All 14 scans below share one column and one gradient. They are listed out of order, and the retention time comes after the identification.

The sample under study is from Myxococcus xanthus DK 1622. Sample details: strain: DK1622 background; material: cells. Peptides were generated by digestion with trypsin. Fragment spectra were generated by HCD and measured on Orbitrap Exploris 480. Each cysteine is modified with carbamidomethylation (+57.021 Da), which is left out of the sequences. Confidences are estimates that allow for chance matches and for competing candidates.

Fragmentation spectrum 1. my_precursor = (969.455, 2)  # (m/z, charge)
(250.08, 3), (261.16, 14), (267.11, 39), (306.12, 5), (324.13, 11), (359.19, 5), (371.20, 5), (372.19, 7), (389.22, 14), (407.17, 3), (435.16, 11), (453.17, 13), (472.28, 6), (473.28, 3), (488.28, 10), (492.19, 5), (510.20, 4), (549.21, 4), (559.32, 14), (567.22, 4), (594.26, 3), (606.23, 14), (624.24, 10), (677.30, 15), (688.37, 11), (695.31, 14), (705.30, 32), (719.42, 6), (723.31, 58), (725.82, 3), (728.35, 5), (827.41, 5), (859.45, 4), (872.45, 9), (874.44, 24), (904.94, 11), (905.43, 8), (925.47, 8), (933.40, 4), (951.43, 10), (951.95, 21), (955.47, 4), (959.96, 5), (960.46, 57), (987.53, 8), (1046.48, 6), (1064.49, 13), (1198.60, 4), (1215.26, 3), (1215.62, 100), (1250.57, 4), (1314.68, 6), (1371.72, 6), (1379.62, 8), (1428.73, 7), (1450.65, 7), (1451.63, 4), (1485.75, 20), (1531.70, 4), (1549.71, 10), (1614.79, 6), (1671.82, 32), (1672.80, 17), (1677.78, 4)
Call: EHGEGGGVPMIWEAVQNK, 90%
Ion assignments: 261.16 [y2] | 267.11 [b2] | 306.12 [b3-H2O] | 324.13 [b3] | 371.20 [y3-H2O] | 372.19 [y3-NH3] | 389.22 [y3] | 435.16 [b4-H2O] | 453.17 [b4] | 488.28 [y4] | 492.19 [b5-H2O] | 510.20 [b5] | 549.21 [b6-H2O] | 559.32 [y5] | 567.22 [b6] | 606.23 [b7-H2O] | 624.24 [b7] | 688.37 [y6] | 695.31 [a8] | 705.30 [b8-H2O] | 723.31 [b8] | 725.82 [b14++] | 728.35 [internal-PMIWEA] | 827.41 [y16-H2O++] | 874.44 [y7] | 904.94 [y17++] | 933.40 [b10-H2O] | 960.46 [prec-H2O++] | 987.53 [y8] | 1046.48 [b11-H2O] | 1064.49 [b11] | 1198.60 [y10-NH3] | 1215.62 [y10] | 1250.57 [b12] | 1314.68 [y11] | 1371.72 [y12] | 1379.62 [b13] | 1428.73 [y13] | 1450.65 [b14] | 1485.75 [y14] | 1531.70 [b15-H2O] | 1549.71 [b15] | 1614.79 [y15] | 1671.82 [y16] | 1677.78 [b16]
Recorded at 28.5 min

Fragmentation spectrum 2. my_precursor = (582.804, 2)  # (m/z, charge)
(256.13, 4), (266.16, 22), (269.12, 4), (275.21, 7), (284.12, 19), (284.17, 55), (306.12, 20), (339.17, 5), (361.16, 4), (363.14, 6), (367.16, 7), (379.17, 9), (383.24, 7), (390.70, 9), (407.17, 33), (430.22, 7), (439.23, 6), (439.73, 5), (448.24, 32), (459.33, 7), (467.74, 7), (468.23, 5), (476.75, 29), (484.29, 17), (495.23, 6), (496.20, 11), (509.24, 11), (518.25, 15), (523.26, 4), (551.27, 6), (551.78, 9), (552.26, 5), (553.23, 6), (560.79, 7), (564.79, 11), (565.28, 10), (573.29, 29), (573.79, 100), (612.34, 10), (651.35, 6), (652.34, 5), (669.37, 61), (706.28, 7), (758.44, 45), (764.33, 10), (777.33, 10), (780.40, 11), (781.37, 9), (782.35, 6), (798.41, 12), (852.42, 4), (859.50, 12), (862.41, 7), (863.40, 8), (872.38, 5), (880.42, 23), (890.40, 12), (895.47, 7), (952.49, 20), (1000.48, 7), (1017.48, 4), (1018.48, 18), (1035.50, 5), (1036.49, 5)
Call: [-17.0265]-QGHTPSDALKK, 99%
Ion assignments: 275.21 [y2] | 306.12 [b3] | 379.17 [a4] | 407.17 [b4] | 459.33 [y4] | 573.79 [prec-H2O++] | 706.28 [b7] | 758.44 [y7] | 777.33 [b8] | 859.50 [y8] | 862.41 [a9] | 872.38 [b9-H2O] | 890.40 [b9] | 1000.48 [b10-H2O]
Recorded at 8.7 min

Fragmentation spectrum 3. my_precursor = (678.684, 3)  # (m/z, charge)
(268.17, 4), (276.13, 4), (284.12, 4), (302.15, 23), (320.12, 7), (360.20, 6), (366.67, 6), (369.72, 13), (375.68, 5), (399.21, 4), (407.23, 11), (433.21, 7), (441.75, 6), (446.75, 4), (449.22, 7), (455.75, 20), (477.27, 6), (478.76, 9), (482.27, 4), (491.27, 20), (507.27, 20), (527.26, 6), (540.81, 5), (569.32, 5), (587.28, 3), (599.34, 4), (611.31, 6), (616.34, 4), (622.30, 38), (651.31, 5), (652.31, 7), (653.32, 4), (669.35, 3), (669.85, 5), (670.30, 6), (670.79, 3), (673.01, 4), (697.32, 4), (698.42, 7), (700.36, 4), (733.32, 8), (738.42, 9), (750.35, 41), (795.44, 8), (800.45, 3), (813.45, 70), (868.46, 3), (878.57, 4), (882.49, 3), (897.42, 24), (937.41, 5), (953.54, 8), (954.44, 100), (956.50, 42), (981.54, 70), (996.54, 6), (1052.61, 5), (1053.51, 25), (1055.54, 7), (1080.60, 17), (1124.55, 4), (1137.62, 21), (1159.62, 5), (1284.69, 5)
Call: ILRESVDPAVGFQDFQGR, 99%
Ion assignments: 268.17 [internal-PAV] | 276.13 [internal-FQ] | 284.12 [internal-DPA] | 360.20 [y3] | 366.67 [y6-H2O++] | 375.68 [y6++] | 407.23 [b7++] | 446.75 [b8-H2O++] | 449.22 [y7++] | 455.75 [b8++] | 482.27 [b9-H2O++] | 491.27 [b9++] | 507.27 [y4] | 527.26 [y9++] | 540.81 [b10++] | 569.32 [b11++] | 611.31 [y11++] | 622.30 [y5] | 673.01 [prec-NH3+++] | 698.42 [b6] | 733.32 [y6-NH3] | 750.35 [y6] | 795.44 [b7-H2O] | 813.45 [b7] | 897.42 [y7] | 937.41 [y8-NH3] | 953.54 [a9] | 954.44 [y8] | 981.54 [b9] | 1052.61 [a10] | 1053.51 [y9] | 1080.60 [b10] | 1124.55 [y10] | 1137.62 [b11] | 1284.69 [b12]
Recorded at 25.9 min

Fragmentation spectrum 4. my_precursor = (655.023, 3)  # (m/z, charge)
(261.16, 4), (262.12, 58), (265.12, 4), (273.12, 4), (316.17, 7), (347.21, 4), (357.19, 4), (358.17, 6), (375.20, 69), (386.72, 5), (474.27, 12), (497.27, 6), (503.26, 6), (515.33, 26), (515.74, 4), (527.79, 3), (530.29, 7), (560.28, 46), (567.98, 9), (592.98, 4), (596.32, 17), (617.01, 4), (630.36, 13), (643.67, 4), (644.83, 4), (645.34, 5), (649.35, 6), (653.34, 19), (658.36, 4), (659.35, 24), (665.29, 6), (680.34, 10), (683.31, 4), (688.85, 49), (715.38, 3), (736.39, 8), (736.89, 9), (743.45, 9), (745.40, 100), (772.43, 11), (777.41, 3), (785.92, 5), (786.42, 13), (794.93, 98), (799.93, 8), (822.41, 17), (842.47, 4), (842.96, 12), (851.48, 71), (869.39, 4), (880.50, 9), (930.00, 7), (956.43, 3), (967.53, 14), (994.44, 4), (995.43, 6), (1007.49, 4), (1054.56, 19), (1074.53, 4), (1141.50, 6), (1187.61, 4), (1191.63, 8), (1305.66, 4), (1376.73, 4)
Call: NFLVIANHSSHLDAGLVR, 99%
Ion assignments: 261.16 [internal-FL] | 262.12 [b2] | 347.21 [a3] | 357.19 [b3-H2O] | 358.17 [b3-NH3] | 375.20 [b3] | 474.27 [b4] | 515.33 [y5] | 527.79 [y10++] | 530.29 [y15+++] | 567.98 [y16+++] | 596.32 [y11++] | 617.01 [y17+++] | 630.36 [y6] | 644.83 [y12-NH3++] | 649.35 [prec-NH3+++] | 653.34 [y12++] | 680.34 [y13-NH3++] | 688.85 [y13++] | 736.39 [y14-H2O++] | 736.89 [y14-NH3++] | 743.45 [y7] | 745.40 [y14++] | 772.43 [b7] | 785.92 [y15-H2O++] | 786.42 [y15-NH3++] | 794.93 [y15++] | 842.47 [y16-H2O++] | 842.96 [y16-NH3++] | 851.48 [y16++] | 880.50 [y8] | 967.53 [y9] | 1054.56 [y10] | 1191.63 [y11] | 1305.66 [y12]
Probably mixed in: NAHSATTWSGQYVGGAEAR, 3+, precursor 654.97. Ions: 503.26 [y5] | 560.28 [y6] | 659.35 [y7] | 683.31 [b7] | 822.41 [y8] | 869.39 [b8] | 1007.49 [y10] | 1141.50 [b11]
Recorded at 25.4 min

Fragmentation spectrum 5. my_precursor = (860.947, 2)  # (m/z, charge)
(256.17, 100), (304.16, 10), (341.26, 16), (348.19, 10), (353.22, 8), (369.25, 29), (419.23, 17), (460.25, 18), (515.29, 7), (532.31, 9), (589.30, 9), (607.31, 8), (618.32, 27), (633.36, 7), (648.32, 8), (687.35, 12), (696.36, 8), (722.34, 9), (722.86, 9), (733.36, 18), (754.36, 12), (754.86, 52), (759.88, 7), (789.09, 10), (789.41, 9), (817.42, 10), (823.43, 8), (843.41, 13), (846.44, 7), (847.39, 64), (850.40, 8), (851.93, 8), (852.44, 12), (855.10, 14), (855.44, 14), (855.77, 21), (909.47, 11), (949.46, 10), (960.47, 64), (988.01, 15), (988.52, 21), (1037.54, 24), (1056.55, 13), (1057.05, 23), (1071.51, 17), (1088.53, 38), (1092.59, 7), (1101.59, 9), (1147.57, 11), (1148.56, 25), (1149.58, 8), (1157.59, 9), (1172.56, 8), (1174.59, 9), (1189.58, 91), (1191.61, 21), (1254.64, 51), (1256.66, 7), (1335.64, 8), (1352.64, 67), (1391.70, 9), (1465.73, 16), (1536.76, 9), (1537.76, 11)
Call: AIALYTQLNDSAGVER, 99%
Ion assignments: 256.17 [b3] | 304.16 [y2] | 341.26 [a4] | 348.19 [internal-ALY] | 369.25 [b4] | 460.25 [y4] | 532.31 [b5] | 618.32 [y6] | 633.36 [b6] | 733.36 [y7] | 759.88 [y14-H2O++] | 847.39 [y8] | 851.93 [prec-H2O++] | 852.44 [prec-NH3++] | 960.47 [y9] | 1071.51 [y10-NH3] | 1088.53 [y10] | 1172.56 [y11-NH3] | 1189.58 [y11] | 1352.64 [y12] | 1465.73 [y13] | 1536.76 [y14] | 1537.76 [y14 isotope]
Probably mixed in: DTYKVDQVIQHPTFGTGYVSAVR, 3+, precursor 861.10. Ions: 607.31 [b5] | 722.34 [b6] | 850.40 [b7] | 949.46 [b8] | 1056.55 [y10] | 1254.64 [y12] | 1391.70 [y13]
Recorded at 26.0 min

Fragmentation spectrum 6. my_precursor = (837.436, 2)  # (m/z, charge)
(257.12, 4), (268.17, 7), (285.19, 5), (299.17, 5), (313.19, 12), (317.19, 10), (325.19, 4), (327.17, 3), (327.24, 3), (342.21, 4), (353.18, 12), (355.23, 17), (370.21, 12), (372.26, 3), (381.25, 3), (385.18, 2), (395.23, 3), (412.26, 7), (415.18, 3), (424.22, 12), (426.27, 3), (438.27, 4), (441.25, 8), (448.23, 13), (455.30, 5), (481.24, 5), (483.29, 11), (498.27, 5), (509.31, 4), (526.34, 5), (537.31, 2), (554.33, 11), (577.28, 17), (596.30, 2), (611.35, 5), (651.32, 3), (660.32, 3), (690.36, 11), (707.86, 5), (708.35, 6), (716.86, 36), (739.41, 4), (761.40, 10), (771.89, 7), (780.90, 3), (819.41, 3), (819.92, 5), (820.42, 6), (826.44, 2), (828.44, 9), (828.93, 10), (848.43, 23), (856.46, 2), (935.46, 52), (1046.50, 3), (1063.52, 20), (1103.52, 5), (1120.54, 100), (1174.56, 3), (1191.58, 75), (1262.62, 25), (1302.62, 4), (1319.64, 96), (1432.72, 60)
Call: LQIGAAGQSSAIEMAAR, 99%
Ion assignments: 257.12 [internal-AGQ] | 299.17 [internal-QIG] | 313.19 [internal-IGAA] | 317.19 [y3] | 327.24 [a3] | 355.23 [b3] | 370.21 [internal-QIGA] | 395.23 [b4-NH3] | 412.26 [b4] | 448.23 [y4] | 455.30 [a5] | 483.29 [b5] | 526.34 [a6] | 537.31 [b6-NH3] | 554.33 [b6] | 577.28 [y5] | 596.30 [y12++] | 611.35 [b7] | 651.32 [y14-H2O++] | 660.32 [y14++] | 690.36 [y6] | 707.86 [y15-H2O++] | 708.35 [y15-NH3++] | 716.86 [y15++] | 739.41 [b8] | 761.40 [y7] | 771.89 [y16-H2O++] | 780.90 [y16++] | 826.44 [b9] | 828.93 [prec-NH3++] | 848.43 [y8] | 935.46 [y9] | 1046.50 [y10-NH3] | 1063.52 [y10] | 1103.52 [y11-NH3] | 1120.54 [y11] | 1174.56 [y12-NH3] | 1191.58 [y12] | 1262.62 [y13] | 1302.62 [y14-NH3] | 1319.64 [y14] | 1432.72 [y15]
Recorded at 23.9 min

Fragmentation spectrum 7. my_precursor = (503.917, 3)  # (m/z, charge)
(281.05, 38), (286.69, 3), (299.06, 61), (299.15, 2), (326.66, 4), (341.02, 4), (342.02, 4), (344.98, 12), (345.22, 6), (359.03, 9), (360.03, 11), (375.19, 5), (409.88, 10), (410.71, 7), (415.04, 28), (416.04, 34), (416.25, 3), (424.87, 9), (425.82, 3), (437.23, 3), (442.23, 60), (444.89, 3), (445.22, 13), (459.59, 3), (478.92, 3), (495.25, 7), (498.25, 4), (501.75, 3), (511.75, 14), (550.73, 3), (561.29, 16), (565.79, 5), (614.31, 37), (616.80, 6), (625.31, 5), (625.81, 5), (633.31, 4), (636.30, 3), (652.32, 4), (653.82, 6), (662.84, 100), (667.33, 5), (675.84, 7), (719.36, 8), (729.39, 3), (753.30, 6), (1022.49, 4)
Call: GQPPQEGEDLQRR, 99%
Ion assignments: 286.69 [y4++] | 409.88 [y10+++] | 442.23 [y11+++] | 498.25 [prec-NH3+++] | 501.75 [y8++] | 565.79 [y9++] | 614.31 [y10++] | 653.82 [y11-H2O++] | 662.84 [y11++]
Recorded at 8.7 min

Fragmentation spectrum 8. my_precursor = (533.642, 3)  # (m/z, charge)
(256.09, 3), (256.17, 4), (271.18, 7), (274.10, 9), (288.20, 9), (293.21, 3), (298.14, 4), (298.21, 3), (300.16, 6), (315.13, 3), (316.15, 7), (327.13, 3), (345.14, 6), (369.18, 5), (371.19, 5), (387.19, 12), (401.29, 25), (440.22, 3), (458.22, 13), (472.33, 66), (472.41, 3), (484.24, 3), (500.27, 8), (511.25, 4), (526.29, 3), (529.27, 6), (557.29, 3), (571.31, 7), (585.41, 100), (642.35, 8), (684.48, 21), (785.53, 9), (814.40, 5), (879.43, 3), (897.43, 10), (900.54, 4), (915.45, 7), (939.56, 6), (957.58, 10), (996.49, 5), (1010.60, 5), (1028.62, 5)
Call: LSDALAAGDTVLALIR, 99%
Ion assignments: 256.09 [internal-SDA-H2O] | 256.17 [internal-ALA] | 271.18 [y2-NH3] | 274.10 [internal-SDA] | 288.20 [y2] | 293.21 [y5++] | 298.14 [b3-H2O] | 298.21 [internal-LAL] | 300.16 [internal-DAL] | 315.13 [internal-AAGD] | 316.15 [b3] | 345.14 [internal-AGDT] | 369.18 [b4-H2O] | 371.19 [internal-DALA] | 387.19 [b4] | 401.29 [y3] | 472.33 [y4] | 500.27 [b5] | 571.31 [b6] | 585.41 [y5] | 642.35 [b7] | 684.48 [y6] | 785.53 [y7] | 814.40 [b9] | 897.43 [b10-H2O] | 900.54 [y8] | 915.45 [b10] | 939.56 [y9-H2O] | 957.58 [y9] | 996.49 [b11-H2O] | 1010.60 [y10-H2O] | 1028.62 [y10]
Recorded at 39.3 min

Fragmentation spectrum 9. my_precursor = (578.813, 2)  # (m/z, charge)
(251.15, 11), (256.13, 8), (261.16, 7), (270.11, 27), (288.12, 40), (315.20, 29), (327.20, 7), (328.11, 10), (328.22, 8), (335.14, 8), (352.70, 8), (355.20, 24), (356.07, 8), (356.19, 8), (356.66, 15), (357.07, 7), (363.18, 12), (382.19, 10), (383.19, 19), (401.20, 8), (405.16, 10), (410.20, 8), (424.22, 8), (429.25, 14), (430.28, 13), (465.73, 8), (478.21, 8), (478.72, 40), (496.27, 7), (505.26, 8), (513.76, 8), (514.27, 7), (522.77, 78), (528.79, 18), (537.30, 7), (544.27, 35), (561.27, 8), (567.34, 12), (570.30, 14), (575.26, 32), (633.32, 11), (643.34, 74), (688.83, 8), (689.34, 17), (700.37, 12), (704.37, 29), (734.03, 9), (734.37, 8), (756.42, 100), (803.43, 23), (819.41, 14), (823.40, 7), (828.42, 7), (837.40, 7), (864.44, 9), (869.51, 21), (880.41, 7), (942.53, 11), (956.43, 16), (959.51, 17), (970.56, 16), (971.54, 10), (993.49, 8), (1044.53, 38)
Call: GETLLVDNPAK, 99%
Ion assignments: 270.11 [b3-H2O] | 288.12 [b3] | 315.20 [y3] | 328.22 [internal-TLL] | 383.19 [b4-H2O] | 401.20 [b4] | 429.25 [y4] | 496.27 [b5-H2O] | 544.27 [y5] | 570.30 [prec-NH3++] | 643.34 [y6] | 756.42 [y7] | 869.51 [y8] | 970.56 [y9] | 993.49 [b10-NH3]
Recorded at 19.6 min

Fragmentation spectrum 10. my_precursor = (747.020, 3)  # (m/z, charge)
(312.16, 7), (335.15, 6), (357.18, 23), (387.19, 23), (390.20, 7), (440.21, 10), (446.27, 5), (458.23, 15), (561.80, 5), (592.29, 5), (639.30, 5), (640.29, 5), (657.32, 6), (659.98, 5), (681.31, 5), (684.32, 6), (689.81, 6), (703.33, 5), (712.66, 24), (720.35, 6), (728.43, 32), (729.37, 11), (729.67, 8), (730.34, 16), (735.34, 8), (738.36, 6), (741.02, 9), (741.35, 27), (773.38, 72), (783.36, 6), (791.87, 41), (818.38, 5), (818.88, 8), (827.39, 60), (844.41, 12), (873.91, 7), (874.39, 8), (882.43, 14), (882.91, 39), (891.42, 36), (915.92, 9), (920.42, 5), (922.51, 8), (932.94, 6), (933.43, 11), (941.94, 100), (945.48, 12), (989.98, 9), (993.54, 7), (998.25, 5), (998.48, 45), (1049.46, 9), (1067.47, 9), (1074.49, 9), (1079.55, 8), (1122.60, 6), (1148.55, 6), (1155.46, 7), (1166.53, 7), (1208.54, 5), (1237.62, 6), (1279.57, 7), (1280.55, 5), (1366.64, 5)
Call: DQLTQATDEDEAGHPKLNEK, 99%
Ion assignments: 357.18 [b3] | 390.20 [y3] | 440.21 [b4-H2O] | 458.23 [b4] | 561.80 [y10++] | 639.30 [b6-H2O] | 640.29 [b6-NH3] | 657.32 [b6] | 728.43 [y6] | 741.02 [prec-H2O+++] | 741.35 [y13++] | 783.36 [y14-NH3++] | 791.87 [y14++] | 818.38 [y15-H2O++] | 818.88 [y15-NH3++] | 827.39 [y15++] | 882.43 [y16-H2O++] | 882.91 [y16-NH3++] | 891.42 [y16++] | 922.51 [y8] | 932.94 [y17-H2O++] | 933.43 [y17-NH3++] | 941.94 [y17++] | 989.98 [y18-NH3++] | 993.54 [y9] | 998.48 [y18++] | 1122.60 [y10] | 1237.62 [y11] | 1366.64 [y12]
Recorded at 13.8 min

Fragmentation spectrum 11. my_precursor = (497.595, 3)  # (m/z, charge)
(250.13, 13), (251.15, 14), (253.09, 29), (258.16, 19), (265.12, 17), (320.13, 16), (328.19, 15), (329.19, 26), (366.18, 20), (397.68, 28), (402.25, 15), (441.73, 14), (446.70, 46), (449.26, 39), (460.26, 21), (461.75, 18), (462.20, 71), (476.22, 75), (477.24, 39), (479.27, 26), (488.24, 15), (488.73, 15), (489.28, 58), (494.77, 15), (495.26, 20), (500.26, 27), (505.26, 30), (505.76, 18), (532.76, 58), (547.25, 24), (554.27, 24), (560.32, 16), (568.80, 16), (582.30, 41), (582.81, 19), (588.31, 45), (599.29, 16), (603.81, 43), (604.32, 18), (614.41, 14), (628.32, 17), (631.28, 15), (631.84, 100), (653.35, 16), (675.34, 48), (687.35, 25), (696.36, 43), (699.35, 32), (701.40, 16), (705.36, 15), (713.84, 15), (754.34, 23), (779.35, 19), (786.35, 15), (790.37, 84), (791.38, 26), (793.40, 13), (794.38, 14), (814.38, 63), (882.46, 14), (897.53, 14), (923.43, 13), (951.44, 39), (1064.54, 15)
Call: VEVVLHDAQGNPGR, 99%
Ion assignments: 328.19 [b3] | 329.19 [y3] | 366.18 [internal-LHD] | 476.22 [y9++] | 500.26 [y5] | 532.76 [y10++] | 582.30 [y11++] | 628.32 [y6] | 631.84 [y12++] | 687.35 [y13-H2O++] | 696.36 [y13++] | 699.35 [y7] | 814.38 [y8] | 951.44 [y9] | 1064.54 [y10]
Probably mixed in: IRIEGHTDSMGNDASNLR, 4+, precursor 497.24. Ions: 402.25 [y3] | 489.28 [y4] | 560.32 [y5] | 675.34 [y6]
Recorded at 14.8 min

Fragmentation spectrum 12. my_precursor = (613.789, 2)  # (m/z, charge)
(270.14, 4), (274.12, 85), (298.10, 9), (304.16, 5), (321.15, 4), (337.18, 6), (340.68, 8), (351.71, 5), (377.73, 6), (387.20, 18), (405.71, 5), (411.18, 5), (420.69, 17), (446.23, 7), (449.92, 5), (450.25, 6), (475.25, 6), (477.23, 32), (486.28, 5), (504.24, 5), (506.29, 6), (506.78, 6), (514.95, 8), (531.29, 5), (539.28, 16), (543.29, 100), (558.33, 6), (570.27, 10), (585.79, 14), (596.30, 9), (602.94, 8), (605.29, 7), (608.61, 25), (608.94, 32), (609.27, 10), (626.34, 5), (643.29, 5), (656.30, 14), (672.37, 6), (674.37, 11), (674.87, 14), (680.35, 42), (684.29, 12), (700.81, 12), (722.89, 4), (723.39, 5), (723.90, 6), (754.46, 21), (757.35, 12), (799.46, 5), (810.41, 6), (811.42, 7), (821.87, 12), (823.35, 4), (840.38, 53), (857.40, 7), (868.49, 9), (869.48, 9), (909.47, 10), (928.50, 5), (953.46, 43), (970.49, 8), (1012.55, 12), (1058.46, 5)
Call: SWLCHPGVDR, 99%
Ion assignments: 274.12 [b2] | 298.10 [internal-CH] | 340.68 [y6++] | 387.20 [b3] | 411.18 [internal-LCH] | 420.69 [y7++] | 446.23 [y4] | 477.23 [y8++] | 543.29 [y5] | 570.27 [y9++] | 656.30 [a5] | 680.35 [y6] | 684.29 [b5] | 823.35 [y7-NH3] | 840.38 [y7] | 953.46 [y8]
Recorded at 17.5 min

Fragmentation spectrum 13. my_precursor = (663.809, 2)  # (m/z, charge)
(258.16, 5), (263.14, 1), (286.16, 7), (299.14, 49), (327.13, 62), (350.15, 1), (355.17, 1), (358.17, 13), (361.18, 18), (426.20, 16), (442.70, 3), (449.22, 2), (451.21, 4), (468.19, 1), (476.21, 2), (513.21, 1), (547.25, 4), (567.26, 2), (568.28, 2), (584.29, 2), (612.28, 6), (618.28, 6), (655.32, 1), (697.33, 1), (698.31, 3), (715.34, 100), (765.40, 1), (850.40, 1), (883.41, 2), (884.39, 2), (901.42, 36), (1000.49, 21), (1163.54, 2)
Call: YYVWPAADGER, 99%
Ion assignments: 258.16 [internal-VW-CO] | 263.14 [internal-YV] | 286.16 [internal-VW] | 299.14 [a2] | 327.13 [b2] | 358.17 [y7++] | 361.18 [y3] | 426.20 [b3] | 442.70 [y8-NH3++] | 449.22 [internal-YVW] | 451.21 [y8++] | 476.21 [y4] | 547.25 [y5] | 584.29 [a4] | 612.28 [b4] | 618.28 [y6] | 697.33 [y7-H2O] | 698.31 [y7-NH3] | 715.34 [y7] | 883.41 [y8-H2O] | 884.39 [y8-NH3] | 901.42 [y8] | 1000.49 [y9] | 1163.54 [y10]
Recorded at 24.0 min

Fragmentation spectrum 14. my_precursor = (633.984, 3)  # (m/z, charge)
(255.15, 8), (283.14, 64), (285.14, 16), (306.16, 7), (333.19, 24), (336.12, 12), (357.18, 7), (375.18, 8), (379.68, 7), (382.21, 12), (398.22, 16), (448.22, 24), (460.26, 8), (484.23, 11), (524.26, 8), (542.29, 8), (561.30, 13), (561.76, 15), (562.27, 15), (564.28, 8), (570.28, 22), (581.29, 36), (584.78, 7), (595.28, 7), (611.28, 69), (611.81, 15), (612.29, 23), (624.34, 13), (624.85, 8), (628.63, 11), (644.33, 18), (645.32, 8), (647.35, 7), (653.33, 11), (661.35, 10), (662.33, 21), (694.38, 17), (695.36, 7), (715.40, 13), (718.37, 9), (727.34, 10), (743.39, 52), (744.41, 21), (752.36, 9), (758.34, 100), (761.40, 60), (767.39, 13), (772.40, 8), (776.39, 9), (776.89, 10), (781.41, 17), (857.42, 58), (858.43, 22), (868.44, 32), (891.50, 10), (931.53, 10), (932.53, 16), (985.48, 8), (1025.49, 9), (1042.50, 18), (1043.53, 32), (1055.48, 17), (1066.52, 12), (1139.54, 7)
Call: FHLYTVPGQVFYDASR, 99%
Ion assignments: 283.14 [internal-PGQ] | 285.14 [b2] | 333.19 [y3] | 379.68 [y6++] | 382.21 [internal-VPGQ] | 398.22 [b3] | 448.22 [y4] | 484.23 [y8-H2O++] | 561.76 [y10-NH3++] | 562.27 [y10-NH3++ isotope] | 570.28 [y10++] | 611.28 [y5] | 662.33 [b5] | 743.39 [b6-H2O] | 758.34 [y6] | 761.40 [b6] | 857.42 [y7] | 985.48 [y8] | 1042.50 [y9] | 1043.53 [b9] | 1139.54 [y10]
Probably mixed in: SHGIELDNKEVVTELSSLGYDVK, 4+, precursor 633.83. Ions: 581.29 [y5] | 694.38 [y6] | 752.36 [b7] | 781.41 [y7] | 868.44 [y8]
Recorded at 31.8 min